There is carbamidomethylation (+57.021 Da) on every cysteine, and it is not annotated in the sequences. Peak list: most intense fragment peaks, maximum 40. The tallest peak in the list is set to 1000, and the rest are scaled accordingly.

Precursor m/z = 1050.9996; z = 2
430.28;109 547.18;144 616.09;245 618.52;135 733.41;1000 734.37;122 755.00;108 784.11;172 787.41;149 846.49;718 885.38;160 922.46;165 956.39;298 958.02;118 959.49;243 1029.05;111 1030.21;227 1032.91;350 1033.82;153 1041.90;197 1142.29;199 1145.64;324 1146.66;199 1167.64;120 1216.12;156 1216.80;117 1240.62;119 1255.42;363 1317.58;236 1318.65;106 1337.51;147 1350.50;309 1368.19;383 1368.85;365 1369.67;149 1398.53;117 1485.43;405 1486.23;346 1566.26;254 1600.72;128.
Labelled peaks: {"547.18": "y5", "733.41": "y7 +N(deam)A", "846.49": "y8 +I", "959.49": "y9 +I", "1145.64": "y11 +DA", "1216.80": "y12 +A", "1317.58": "y13 +T", "1485.43": "y15 +PA", "1600.72": "y16 +D", "922.46": "y19(2+) +GAD", "958.02": "y20(2+) +A", "616.09": "b7", "784.11": "b9 +PA", "885.38": "b10 +T", "956.39": "b11 +A", "1142.29": "b13 +DA", "1255.42": "b14 +I", "1368.85": "b15 +I", "430.28": "y4-18", "1350.50": "b15-18", "1041.90": "parent-18(2+)", "734.37": "y7+i", "1146.66": "y11+i", "1318.65": "y13+i", "1369.67": "b15+i", "1486.23": "y15+i"}
Candidate peptides:
- DAAGADDPATADAIIN(deam)AVETAK	98%
PTMs: deamidation on N16 | Calculated mass: 2099.9859 Da | Precursor error: -0.6 ppm | Matched intensity: 73% | Residues whose order the peaks leave open: D1-A2, G4-D6, P8-A9, D12-A13, N16-A17, V18-K22

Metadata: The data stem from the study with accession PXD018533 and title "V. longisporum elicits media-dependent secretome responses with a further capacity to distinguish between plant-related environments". The sample was prepared from Verticillium longisporum. Sample details: strain: Vl43; material: culture supernatant (exoproteome); medium: simulated xylem medium; time: 4 days in test medium after 4 days pre-culture. For digestion, trypsin was used. Measured on LTQ Orbitrap Velos (CID). Fragments were measured at unit resolution, so match them within 0.5 m/z.